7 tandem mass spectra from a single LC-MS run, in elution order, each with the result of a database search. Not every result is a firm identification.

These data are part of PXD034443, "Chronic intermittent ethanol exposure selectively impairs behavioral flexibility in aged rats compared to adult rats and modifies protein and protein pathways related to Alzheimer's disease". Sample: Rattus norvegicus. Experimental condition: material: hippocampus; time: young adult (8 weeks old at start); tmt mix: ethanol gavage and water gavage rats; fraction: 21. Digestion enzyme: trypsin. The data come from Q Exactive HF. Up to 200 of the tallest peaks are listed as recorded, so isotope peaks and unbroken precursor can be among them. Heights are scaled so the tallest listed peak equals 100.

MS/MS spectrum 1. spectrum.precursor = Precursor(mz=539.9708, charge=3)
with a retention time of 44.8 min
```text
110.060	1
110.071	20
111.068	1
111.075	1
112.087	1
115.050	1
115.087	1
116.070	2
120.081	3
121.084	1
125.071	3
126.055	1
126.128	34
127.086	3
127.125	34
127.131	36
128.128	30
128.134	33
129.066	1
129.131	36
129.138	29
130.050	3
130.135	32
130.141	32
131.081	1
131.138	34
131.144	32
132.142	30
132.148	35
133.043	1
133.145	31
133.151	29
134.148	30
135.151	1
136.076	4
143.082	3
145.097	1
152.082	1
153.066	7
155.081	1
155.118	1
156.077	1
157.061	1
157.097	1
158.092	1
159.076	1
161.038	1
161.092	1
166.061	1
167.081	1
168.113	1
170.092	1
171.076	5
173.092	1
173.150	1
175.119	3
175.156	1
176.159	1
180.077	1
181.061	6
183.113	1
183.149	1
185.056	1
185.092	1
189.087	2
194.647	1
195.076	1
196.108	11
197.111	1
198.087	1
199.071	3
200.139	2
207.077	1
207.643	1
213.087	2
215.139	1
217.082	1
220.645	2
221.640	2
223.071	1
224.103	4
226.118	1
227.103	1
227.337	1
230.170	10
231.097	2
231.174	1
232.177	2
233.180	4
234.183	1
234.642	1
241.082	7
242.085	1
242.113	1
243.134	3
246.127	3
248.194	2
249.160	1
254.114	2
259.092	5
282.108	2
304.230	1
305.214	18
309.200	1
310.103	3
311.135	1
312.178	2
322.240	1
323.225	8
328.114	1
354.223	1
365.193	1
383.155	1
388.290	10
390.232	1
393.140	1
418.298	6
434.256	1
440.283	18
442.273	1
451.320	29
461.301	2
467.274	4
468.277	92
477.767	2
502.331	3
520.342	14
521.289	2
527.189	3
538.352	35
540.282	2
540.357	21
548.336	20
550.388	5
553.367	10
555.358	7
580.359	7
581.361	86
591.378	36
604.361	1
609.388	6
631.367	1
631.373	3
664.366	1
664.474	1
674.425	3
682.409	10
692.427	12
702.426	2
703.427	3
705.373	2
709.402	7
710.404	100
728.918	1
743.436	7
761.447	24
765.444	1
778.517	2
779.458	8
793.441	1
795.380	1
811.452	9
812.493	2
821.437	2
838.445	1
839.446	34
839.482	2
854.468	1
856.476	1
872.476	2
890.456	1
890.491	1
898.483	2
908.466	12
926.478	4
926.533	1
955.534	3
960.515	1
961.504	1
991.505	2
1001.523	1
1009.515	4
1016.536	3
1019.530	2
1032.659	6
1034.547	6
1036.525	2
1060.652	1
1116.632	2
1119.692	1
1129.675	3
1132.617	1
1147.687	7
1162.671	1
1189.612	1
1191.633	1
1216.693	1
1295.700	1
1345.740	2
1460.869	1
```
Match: (+304.21)-YIEEST(-18.01)ASK(+304.21)
ID confidence: 0.75
Alternative assignments: (+304.21)-YIEESTAS(-18.01)K(+304.21) [0.10]; other [0.15]
Annotated peaks for the first candidate: 126.13 is tag reporter | 127.09 is internal T(-18.01)A-CO | 127.13 is tag reporter | 127.13 is tag reporter | 128.13 is tag reporter | 128.13 is tag reporter | 129.13 is tag reporter | 129.14 is tag reporter | 130.14 is tag reporter | 130.14 is tag reporter | 131.08 is internal AS-CO | 131.14 is tag reporter | 131.14 is tag reporter | 132.14 is tag reporter | 132.15 is tag reporter | 133.15 is tag reporter | 133.15 is tag reporter | 134.15 is tag reporter | 135.15 is tag reporter | 136.08 is Y immonium | 143.08 is internal ST(-18.01)-CO | 153.07 is internal ST(-18.01)-H2O | 155.08 is internal T(-18.01)A | 159.08 is internal AS | 171.08 is internal ST(-18.01) | 189.09 is internal ES-CO | 199.07 is internal ES-H2O | 215.14 is internal IE-CO | 217.08 is internal ES | 224.10 is internal ST(-18.01)A-H2O | 231.10 is internal EE-CO | 241.08 is internal EE-H2O | 242.09 is internal EE-H2O iso1 | 242.11 is internal ST(-18.01)A | 243.13 is internal IE | 259.09 is internal EE | 305.21 is cleaved tag | 390.23 is y5++ | 440.28 is a1 | 451.32 is y1 | 468.28 is b1 | 520.34 is y2-H2O | 538.35 is y2 | 553.37 is a2 | 581.36 is b2 | 591.38 is y3-H2O | 609.39 is y3 | 682.41 is a3 | 692.43 is y4 | 710.40 is b3 | 761.45 is y5-H2O | 779.46 is y5 | 811.45 is a4 | 821.44 is b4-H2O | 839.45 is b4 | 890.49 is y6-H2O | 898.48 is a5 | 908.47 is b5-H2O | 926.48 is b5 | 991.51 is b6-H2O | 1009.52 is b6 | 1019.53 is y7-H2O | 1132.62 is y8-H2O

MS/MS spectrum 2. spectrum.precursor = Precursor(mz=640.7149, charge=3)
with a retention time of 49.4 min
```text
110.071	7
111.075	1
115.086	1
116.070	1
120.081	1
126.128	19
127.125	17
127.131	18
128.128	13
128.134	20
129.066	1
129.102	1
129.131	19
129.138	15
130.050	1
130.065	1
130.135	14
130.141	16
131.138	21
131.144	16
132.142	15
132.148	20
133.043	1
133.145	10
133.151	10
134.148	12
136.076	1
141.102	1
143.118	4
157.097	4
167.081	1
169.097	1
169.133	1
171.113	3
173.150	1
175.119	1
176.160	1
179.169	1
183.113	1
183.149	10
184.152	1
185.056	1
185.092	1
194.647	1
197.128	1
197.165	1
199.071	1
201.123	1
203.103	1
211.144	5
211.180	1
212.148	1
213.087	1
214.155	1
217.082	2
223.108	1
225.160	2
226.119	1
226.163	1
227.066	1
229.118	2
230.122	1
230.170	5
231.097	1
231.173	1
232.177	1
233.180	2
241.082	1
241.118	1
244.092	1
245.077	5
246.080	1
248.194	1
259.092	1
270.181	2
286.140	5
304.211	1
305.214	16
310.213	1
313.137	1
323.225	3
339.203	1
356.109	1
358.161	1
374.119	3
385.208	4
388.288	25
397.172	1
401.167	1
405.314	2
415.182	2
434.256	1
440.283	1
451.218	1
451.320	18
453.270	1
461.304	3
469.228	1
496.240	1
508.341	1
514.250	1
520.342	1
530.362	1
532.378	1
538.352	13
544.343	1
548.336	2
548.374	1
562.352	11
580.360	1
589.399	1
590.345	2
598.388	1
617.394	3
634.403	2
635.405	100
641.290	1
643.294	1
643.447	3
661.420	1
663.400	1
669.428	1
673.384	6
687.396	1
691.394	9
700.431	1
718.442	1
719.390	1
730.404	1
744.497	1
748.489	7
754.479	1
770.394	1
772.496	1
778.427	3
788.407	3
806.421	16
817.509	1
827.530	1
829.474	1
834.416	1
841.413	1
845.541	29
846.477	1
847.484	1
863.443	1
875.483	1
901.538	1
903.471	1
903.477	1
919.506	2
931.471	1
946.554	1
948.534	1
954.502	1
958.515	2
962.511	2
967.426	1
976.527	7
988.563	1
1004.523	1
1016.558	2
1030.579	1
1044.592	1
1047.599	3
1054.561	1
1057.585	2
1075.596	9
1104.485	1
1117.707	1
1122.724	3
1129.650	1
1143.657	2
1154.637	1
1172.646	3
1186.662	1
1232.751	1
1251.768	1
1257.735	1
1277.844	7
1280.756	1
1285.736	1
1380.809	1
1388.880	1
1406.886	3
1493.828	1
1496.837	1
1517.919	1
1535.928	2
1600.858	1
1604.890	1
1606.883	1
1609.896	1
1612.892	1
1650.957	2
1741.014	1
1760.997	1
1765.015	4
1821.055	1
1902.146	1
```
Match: VGLDEEK(+304.21)PLPSK(+304.21)
ID confidence: 0.99
Explained intensity: 79%
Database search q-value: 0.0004
Order not shown by the fragments: none
Annotated peaks: 126.13 is tag reporter | 127.13 is tag reporter | 127.13 is tag reporter | 128.13 is tag reporter | 128.13 is tag reporter | 129.13 is tag reporter | 129.14 is tag reporter | 130.14 is tag reporter | 130.14 is tag reporter | 131.14 is tag reporter | 131.14 is tag reporter | 132.14 is tag reporter | 132.15 is tag reporter | 133.15 is tag reporter | 133.15 is tag reporter | 134.15 is tag reporter | 143.12 is internal GL-CO | 157.10 is b2 | 167.08 is internal PS-H2O | 171.11 is internal GL | 183.15 is internal PL-CO | 184.15 is internal PL-CO iso1 | 185.09 is internal PS | 201.12 is internal LD-CO | 211.14 is internal PL | 212.15 is internal PL iso1 | 217.08 is internal DE-CO | 227.07 is internal DE-H2O | 229.12 is internal LD | 230.12 is internal LD iso1 | 231.10 is internal EE-CO | 241.08 is internal EE-H2O | 245.08 is internal DE | 246.08 is internal DE iso1 | 259.09 is internal EE | 270.18 is b3 | 286.14 is internal GLD | 305.21 is cleaved tag | 356.11 is internal DEE-H2O | 358.16 is internal LDE | 374.12 is internal DEE | 385.21 is b4 | 415.18 is internal GLDE | 451.32 is y1 | 496.24 is b5-H2O | 514.25 is b5 | 520.34 is y2-H2O | 530.36 is internal K(+304.21)P | 538.35 is y2 | 544.34 is internal EK(+304.21)-H2O | 562.35 is internal EK(+304.21) | 617.39 is y3-H2O | 635.41 is y3 | 643.29 is b6 | 643.45 is internal K(+304.21)PL | 673.38 is internal EEK(+304.21)-H2O | 691.39 is internal EEK(+304.21) | 748.49 is y4 | 806.42 is internal DEEK(+304.21) | 827.53 is y5-H2O | 845.54 is y5 | 1047.60 is a7 | 1057.59 is b7-H2O | 1075.60 is b7 | 1154.64 is b8-H2O | 1172.65 is b8 | 1257.74 is a9 | 1277.84 is y6 | 1285.74 is b9 | 1388.88 is y7-H2O | 1406.89 is y7 | 1517.92 is y8-H2O | 1535.93 is y8 | 1650.96 is y9 | 1821.06 is y11

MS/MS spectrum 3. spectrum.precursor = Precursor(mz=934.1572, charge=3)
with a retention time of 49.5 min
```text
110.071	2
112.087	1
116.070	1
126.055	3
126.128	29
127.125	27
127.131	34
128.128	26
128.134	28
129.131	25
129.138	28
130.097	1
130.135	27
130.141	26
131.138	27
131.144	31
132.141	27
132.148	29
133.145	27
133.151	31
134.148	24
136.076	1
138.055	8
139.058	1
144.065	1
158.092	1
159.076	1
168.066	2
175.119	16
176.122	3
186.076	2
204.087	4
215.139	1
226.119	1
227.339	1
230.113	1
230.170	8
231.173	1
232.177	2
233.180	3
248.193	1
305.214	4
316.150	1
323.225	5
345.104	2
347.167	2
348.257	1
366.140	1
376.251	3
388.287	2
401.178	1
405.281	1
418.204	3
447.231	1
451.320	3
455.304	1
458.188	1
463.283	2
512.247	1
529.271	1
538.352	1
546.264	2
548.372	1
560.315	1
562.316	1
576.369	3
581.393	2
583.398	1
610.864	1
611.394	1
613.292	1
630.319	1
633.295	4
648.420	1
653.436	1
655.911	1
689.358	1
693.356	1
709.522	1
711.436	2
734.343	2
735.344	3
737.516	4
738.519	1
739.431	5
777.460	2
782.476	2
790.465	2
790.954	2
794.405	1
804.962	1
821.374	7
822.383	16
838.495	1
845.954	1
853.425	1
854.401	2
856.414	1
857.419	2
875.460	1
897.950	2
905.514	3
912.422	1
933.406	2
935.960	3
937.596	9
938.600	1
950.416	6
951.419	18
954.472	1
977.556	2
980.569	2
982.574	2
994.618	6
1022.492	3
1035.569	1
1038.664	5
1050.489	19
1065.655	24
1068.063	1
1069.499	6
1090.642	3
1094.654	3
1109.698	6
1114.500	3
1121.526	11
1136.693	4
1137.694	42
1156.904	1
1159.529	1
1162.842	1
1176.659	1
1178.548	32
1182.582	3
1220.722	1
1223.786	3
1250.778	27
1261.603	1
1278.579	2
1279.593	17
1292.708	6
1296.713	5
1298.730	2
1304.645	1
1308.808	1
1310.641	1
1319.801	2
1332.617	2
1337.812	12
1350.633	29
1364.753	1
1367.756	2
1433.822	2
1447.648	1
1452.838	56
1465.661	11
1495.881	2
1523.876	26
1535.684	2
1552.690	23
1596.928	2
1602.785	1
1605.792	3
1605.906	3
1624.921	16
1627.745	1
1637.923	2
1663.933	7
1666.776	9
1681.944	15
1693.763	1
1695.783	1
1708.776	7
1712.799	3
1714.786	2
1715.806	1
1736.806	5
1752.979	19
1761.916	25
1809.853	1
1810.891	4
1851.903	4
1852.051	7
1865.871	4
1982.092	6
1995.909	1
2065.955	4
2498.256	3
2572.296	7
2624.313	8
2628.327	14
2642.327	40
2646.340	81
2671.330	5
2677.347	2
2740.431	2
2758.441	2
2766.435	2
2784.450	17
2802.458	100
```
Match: (+304.21)-K(+304.21)AEGAALSN(+0.98)ATGAVESTSQAGDR
ID confidence: 0.40
Alternative assignments: other [0.60]
Annotated peaks: 112.09 is R-NH3 immonium | 126.13 is tag reporter | 127.13 is tag reporter | 127.13 is tag reporter | 128.13 is tag reporter | 128.13 is tag reporter | 129.13 is tag reporter | 129.14 is tag reporter | 130.14 is tag reporter | 130.14 is tag reporter | 131.14 is tag reporter | 131.14 is tag reporter | 132.14 is tag reporter | 132.15 is tag reporter | 133.15 is tag reporter | 133.15 is tag reporter | 134.15 is tag reporter | 158.09 is y1-NH3 | 175.12 is y1 | 176.12 is y1 iso1 | 305.21 is cleaved tag | 347.17 is y3 | 401.18 is y4-NH3 | 418.20 is y4 | 546.26 is y5 | 633.30 is y6 | 709.52 is a1 | 734.34 is y7 | 737.52 is b1 | 738.52 is b1 iso1 | 821.37 is y8 | 937.60 is b3 | 938.60 is b3 iso1 | 950.42 is y9 | 994.62 is b4 | 1065.66 is b5 | 1136.69 is b6 | 1159.53 is y12-H2O | 1433.82 is b9-H2O | 1605.91 is b11-H2O

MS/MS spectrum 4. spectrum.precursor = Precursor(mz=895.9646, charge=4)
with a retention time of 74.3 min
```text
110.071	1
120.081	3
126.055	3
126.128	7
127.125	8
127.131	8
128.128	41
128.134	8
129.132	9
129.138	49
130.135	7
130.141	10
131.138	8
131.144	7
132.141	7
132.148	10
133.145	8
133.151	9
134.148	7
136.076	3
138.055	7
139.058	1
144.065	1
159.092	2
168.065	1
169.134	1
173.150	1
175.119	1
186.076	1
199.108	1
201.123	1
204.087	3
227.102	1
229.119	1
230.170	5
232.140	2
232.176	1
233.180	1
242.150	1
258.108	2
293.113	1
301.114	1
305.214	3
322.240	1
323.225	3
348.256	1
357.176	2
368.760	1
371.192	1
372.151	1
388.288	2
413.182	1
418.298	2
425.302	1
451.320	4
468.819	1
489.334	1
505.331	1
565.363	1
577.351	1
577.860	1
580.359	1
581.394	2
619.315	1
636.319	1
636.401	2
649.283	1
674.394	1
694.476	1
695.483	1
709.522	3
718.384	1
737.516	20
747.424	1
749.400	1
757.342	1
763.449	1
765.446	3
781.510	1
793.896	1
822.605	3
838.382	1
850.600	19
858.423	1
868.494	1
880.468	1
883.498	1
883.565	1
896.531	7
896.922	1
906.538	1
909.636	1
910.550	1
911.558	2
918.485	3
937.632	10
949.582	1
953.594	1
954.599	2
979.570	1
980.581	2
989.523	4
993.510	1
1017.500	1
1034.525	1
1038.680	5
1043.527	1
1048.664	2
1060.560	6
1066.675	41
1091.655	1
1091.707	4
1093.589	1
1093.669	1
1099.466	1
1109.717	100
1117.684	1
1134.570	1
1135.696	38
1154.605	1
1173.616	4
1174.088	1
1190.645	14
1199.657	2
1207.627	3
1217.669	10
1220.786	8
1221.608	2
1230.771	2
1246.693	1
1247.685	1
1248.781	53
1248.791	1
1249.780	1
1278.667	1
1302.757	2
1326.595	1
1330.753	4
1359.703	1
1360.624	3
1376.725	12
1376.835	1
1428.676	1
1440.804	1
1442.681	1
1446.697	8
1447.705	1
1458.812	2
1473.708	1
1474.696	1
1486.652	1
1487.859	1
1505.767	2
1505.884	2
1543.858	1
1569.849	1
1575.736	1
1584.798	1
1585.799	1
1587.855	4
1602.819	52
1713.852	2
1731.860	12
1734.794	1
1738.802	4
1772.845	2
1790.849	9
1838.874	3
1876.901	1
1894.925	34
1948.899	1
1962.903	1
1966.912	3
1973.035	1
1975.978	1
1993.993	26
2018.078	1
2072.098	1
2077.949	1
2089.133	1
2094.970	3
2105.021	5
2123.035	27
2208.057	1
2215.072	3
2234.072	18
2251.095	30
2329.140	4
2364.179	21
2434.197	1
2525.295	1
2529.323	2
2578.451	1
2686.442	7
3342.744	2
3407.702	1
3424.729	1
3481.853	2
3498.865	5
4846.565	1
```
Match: (+304.21)-K(+304.21)LSEC(+47.98)LQEVYEPEWPGRDEANK(+304.21)
ID confidence: 0.90
Explained intensity: 61%
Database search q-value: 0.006
Order not shown by the fragments: G16-R17
Annotated peaks: 126.13 is tag reporter | 127.13 is tag reporter | 127.13 is tag reporter | 128.13 is tag reporter | 128.13 is tag reporter | 129.13 is tag reporter | 129.14 is tag reporter | 130.14 is tag reporter | 130.14 is tag reporter | 131.14 is tag reporter | 131.14 is tag reporter | 132.14 is tag reporter | 132.15 is tag reporter | 133.15 is tag reporter | 133.15 is tag reporter | 134.15 is tag reporter | 136.08 is Y immonium | 159.09 is W immonium | 199.11 is internal EP-CO | 201.12 is internal LS | 227.10 is internal EP | 229.12 is internal EV | 242.15 is internal LQ | 258.11 is internal QE | 293.11 is internal YE | 305.21 is cleaved tag | 357.18 is internal QEV | 371.19 is internal LQE | 413.18 is internal PEW | 451.32 is y1 | 565.36 is y2 | 636.40 is y3 | 709.52 is a1 | 737.52 is b1 | 765.45 is y4 | 822.61 is a2 | 850.60 is b2 | 880.47 is y5 | 909.64 is a3 | 937.63 is b3 | 1038.68 is a4 | 1048.66 is b4-H2O | 1066.68 is b4 | 1093.59 is y7 | 1173.62 is y8-NH3 | 1174.09 is y17-NH3++ | 1190.65 is y8 | 1199.66 is b5-H2O | 1217.67 is b5 | 1302.76 is a6 | 1330.75 is b6 | 1359.70 is y9-NH3 | 1376.73 is y9 | 1440.80 is b7-H2O | 1458.81 is b7 | 1505.77 is y10 | 1569.85 is b8-H2O | 1584.80 is y11-H2O | 1585.80 is y11-H2O iso1 | 1587.86 is b8 | 1602.82 is y11 | 1713.85 is y12-H2O | 1731.86 is y12 | 1876.90 is y13-H2O | 1894.93 is y13 | 1975.98 is y14-H2O | 1993.99 is y14 | 2105.02 is y15-H2O | 2123.04 is y15 | 2234.07 is y16-NH3 | 2251.10 is y16 | 2364.18 is y17

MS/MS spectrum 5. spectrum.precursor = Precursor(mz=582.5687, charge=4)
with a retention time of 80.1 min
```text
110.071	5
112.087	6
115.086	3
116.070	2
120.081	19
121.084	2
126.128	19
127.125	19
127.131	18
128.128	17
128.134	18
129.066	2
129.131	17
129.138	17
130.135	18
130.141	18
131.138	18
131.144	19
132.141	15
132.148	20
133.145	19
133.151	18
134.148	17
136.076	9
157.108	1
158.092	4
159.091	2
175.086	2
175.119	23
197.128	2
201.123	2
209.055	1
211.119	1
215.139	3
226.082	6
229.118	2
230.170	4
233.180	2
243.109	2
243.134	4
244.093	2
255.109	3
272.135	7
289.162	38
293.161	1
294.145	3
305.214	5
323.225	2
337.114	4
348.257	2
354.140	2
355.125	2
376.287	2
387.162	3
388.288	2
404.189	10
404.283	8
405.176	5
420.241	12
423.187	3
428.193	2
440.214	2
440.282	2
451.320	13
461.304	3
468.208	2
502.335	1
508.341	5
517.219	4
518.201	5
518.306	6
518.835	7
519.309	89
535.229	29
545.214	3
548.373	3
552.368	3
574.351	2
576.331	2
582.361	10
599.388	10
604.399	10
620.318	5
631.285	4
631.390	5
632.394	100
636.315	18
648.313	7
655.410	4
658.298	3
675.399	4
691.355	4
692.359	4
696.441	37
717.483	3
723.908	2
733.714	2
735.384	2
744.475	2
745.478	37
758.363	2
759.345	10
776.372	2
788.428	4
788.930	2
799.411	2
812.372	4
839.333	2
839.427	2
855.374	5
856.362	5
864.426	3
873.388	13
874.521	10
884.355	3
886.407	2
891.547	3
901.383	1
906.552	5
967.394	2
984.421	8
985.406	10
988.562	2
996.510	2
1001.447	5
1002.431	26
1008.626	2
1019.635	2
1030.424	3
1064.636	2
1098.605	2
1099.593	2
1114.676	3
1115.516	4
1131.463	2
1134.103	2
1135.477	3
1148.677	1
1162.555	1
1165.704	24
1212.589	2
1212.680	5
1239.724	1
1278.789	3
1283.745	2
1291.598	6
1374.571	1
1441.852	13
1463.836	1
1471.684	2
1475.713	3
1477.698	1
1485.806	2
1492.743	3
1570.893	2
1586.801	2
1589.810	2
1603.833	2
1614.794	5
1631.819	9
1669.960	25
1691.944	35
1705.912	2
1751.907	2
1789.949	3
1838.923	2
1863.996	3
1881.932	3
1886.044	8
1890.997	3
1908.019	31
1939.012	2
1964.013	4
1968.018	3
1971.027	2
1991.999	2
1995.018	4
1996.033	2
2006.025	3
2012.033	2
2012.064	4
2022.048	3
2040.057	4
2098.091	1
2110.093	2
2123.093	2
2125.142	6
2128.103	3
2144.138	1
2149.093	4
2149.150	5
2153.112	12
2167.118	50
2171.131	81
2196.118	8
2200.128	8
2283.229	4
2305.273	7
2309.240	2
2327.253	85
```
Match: (+304.21)-DTDVEYLEIARPPLTLR and a sodium ion in place of a proton (+21.982 Da), position not fixed by the fragments
ID confidence: 0.90
Annotated peaks: 112.09 is R-NH3 immonium | 126.13 is tag reporter | 127.13 is tag reporter | 127.13 is tag reporter | 128.13 is tag reporter | 128.13 is tag reporter | 129.13 is tag reporter | 129.14 is tag reporter | 130.14 is tag reporter | 130.14 is tag reporter | 131.14 is tag reporter | 131.14 is tag reporter | 132.14 is tag reporter | 132.15 is tag reporter | 133.15 is tag reporter | 133.15 is tag reporter | 134.15 is tag reporter | 136.08 is Y immonium | 157.11 is y1-H2O | 158.09 is y1-NH3 | 175.12 is y1 | 305.21 is cleaved tag | 420.24 is b1 | 502.34 is y4 | 518.84 is y9++ | 574.35 is y10-H2O++ | 599.39 is y5 | 631.39 is y11-NH3++ | 636.32 is b3 | 696.44 is y6 | 735.38 is b4 | 788.43 is y13-NH3++ | 788.93 is y13-NH3++ iso1 | 886.41 is b5 | 906.55 is y8-NH3 | 1019.64 is y9-NH3 | 1148.68 is y10-NH3 | 1162.56 is b7 | 1165.70 is y10 | 1278.79 is y11 | 1291.60 is b8 | 1441.85 is y12 | 1475.71 is b10 | 1603.83 is a11 | 1614.79 is b11-NH3 | 1631.82 is b11 | 1691.94 is y14 | 1789.95 is y15-NH3 | 1891.00 is y16-NH3 | 1908.02 is y16 | 1939.01 is b14 | 2012.06 is a15 | 2022.05 is b15-H2O | 2040.06 is b15 | 2327.25 is p

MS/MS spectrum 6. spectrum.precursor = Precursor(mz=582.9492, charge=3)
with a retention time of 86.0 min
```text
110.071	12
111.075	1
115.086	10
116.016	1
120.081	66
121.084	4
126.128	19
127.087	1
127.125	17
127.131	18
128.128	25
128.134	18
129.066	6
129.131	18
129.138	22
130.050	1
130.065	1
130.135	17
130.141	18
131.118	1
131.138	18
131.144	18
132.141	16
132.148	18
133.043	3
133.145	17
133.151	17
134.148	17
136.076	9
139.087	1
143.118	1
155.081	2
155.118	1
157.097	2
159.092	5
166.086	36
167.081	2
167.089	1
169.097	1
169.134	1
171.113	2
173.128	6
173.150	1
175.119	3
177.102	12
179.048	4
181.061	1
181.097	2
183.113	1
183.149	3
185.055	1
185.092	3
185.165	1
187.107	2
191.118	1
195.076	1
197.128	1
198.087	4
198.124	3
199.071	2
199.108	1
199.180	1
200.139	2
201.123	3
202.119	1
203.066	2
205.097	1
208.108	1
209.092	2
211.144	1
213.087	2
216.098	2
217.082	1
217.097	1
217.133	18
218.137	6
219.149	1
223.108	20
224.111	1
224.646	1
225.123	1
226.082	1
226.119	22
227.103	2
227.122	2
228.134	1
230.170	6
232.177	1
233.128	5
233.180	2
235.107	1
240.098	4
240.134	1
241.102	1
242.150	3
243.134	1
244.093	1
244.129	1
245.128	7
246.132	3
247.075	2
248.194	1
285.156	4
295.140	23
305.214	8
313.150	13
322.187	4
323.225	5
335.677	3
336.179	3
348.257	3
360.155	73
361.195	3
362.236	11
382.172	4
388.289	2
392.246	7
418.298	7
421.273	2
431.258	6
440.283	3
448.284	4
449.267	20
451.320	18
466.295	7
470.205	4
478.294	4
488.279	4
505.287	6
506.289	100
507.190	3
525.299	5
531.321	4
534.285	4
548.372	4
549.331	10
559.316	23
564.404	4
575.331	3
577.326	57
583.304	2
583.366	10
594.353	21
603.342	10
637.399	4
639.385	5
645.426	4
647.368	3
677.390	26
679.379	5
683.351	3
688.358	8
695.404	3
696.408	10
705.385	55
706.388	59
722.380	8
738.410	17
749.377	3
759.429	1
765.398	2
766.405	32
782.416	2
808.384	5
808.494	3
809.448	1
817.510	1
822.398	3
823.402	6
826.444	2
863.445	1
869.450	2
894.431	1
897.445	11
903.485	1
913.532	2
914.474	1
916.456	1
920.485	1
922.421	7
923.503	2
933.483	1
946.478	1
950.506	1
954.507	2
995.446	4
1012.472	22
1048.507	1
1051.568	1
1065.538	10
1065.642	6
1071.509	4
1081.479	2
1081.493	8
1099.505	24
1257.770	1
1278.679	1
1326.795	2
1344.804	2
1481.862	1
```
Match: (+304.21)-SNPYMDSPQSIGF
ID confidence: 0.99
Explained intensity: 47%
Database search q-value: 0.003
Order not shown by the fragments: P8-I11
Annotated peaks: 120.08 is F immonium | 121.08 is F immonium iso1 | 126.13 is tag reporter | 127.13 is tag reporter | 127.13 is tag reporter | 128.13 is tag reporter | 128.13 is tag reporter | 129.13 is tag reporter | 129.14 is tag reporter | 130.14 is tag reporter | 130.14 is tag reporter | 131.14 is tag reporter | 131.14 is tag reporter | 132.14 is tag reporter | 132.15 is tag reporter | 133.15 is tag reporter | 133.15 is tag reporter | 134.15 is tag reporter | 136.08 is Y immonium | 166.09 is y1 | 167.09 is y1 iso1 | 205.10 is y2-H2O | 223.11 is y2 | 224.11 is y2 iso1 | 295.14 is internal SPQ-H2O | 305.21 is cleaved tag | 313.15 is internal SPQ | 382.17 is y10+++ | 392.25 is b1 | 478.29 is a2 | 488.28 is b2-H2O | 506.29 is b2 | 507.19 is internal PYMD | 603.34 is b3 | 738.41 is a4 | 749.38 is b4-NH3 | 766.41 is b4 | 869.45 is a5 | 897.45 is b5 | 995.45 is b6-NH3 | 1012.47 is b6 | 1071.51 is a7 | 1081.49 is b7-H2O | 1099.51 is b7

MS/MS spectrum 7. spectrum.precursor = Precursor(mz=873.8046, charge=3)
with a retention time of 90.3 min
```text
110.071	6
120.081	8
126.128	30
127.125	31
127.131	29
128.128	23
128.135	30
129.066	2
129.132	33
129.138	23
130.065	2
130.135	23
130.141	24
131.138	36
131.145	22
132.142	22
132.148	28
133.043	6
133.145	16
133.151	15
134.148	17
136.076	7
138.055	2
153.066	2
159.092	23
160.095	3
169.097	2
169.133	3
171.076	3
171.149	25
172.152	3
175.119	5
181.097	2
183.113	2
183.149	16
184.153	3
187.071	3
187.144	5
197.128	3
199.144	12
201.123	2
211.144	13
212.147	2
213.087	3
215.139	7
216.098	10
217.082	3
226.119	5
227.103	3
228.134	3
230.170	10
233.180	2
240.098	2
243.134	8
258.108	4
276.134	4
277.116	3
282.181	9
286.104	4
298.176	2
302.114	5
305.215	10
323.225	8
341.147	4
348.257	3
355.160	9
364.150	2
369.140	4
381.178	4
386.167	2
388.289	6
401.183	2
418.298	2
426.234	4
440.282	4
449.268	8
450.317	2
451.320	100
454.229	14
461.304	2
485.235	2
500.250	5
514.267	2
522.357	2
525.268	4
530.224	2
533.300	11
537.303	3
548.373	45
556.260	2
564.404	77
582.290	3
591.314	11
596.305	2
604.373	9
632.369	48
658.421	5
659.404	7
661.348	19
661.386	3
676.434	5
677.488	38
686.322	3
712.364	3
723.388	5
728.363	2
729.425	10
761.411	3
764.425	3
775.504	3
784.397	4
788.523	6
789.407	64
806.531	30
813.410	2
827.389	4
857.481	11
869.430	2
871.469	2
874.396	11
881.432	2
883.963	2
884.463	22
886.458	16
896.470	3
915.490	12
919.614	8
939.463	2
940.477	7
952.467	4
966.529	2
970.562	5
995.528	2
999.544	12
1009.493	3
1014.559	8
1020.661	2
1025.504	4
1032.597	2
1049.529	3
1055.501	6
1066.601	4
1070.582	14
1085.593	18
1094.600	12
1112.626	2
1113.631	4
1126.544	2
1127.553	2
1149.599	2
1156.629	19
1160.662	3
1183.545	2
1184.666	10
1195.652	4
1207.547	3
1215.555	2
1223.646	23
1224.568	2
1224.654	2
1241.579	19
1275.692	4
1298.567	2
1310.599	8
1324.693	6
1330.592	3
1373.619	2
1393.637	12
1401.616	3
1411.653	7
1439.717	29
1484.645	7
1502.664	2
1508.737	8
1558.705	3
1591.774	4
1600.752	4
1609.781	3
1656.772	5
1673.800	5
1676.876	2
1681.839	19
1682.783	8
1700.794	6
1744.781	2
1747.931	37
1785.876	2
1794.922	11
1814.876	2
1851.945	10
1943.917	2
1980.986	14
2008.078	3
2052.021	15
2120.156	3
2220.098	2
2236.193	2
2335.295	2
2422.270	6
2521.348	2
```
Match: VVWDLDRPLETDC(+57.02)TLELLK(+304.21)
ID confidence: 0.99
Explained intensity: 47%
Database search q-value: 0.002
Order not shown by the fragments: W3-D4, L5-D6, P8-L9
Annotated peaks: 126.13 is tag reporter | 127.13 is tag reporter | 127.13 is tag reporter | 128.13 is tag reporter | 128.14 is tag reporter | 129.13 is tag reporter | 129.14 is tag reporter | 130.14 is tag reporter | 130.14 is tag reporter | 131.14 is tag reporter | 131.15 is tag reporter | 132.14 is tag reporter | 132.15 is tag reporter | 133.04 is C(cam) immonium | 133.15 is tag reporter | 133.15 is tag reporter | 134.15 is tag reporter | 159.09 is W immonium | 160.10 is W immonium iso1 | 171.15 is a2 | 172.15 is a2 iso1 | 199.14 is b2 | 305.22 is cleaved tag | 401.18 is internal VWD | 451.32 is y1 | 500.25 is b4 | 514.27 is internal VWDL | 530.22 is internal WDLD | 556.26 is internal PLETD | 564.40 is y2 | 677.49 is y3 | 728.36 is b6 | 788.52 is y4-H2O | 806.53 is y4 | 884.46 is b7 | 919.61 is y5 | 995.53 is y14-NH3++ | 1020.66 is y6 | 1066.60 is a9 | 1094.60 is b9 | 1195.65 is a10 | 1223.65 is b10 | 1224.65 is b10 iso1 | 1324.69 is b11 | 1439.72 is b12 | 1682.78 is b14-H2O | 1700.79 is b14 | 2120.16 is y15